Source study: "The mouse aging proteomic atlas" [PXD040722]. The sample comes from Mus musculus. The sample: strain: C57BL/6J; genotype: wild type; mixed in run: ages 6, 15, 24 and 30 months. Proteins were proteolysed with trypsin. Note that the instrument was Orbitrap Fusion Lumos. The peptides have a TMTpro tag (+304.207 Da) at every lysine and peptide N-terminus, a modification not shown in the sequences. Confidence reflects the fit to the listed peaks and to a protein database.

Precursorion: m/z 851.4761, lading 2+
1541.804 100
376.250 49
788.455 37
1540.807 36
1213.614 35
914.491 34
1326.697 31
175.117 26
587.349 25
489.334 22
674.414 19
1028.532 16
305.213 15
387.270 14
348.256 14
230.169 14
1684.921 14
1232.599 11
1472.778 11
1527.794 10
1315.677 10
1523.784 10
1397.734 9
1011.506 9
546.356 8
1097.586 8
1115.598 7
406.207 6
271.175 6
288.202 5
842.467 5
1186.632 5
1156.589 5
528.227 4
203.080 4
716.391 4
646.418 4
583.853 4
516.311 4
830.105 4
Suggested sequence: ALGQNPTQ[+0.9840]AEVLR - 99%
Calculated mass: 1700.9382 Da
Mass error: -0.3 ppm
Intensity explained: 64%
Species: Mus musculus
Neutral mass: 1700.938 Da
Stretches of unproven order: P6-T7
Peak assignments: 175.117 -> y1 +R; 288.202 -> y2 +L; 387.270 -> y3 +V; 516.311 -> y4 +E; 587.349 -> y5 +A; 716.391 -> y6 +Q[+0.9840]; 914.491 -> y8 +PT; 1028.532 -> y9 +N; 1156.589 -> y10 +Q; 1213.614 -> y11 +G; 1326.697 -> y12 +L; 376.250 -> b1 +A; 489.334 -> b2 +L; 546.356 -> b3 +G; 674.414 -> b4 +Q; 788.455 -> b5 +N; 1115.598 -> b8 +PTQ[+0.9840]; 1186.632 -> b9 +A; 1315.677 -> b10 +E; 271.175 -> y2-NH3; 1011.506 -> y9-NH3; 1097.586 -> b8-H2O; 348.256 -> a1; 646.418 -> a4; 842.467 -> precursor-H2O 2+; 528.227 -> PTQ[+0.9840]AE internal; 305.213 -> tag ion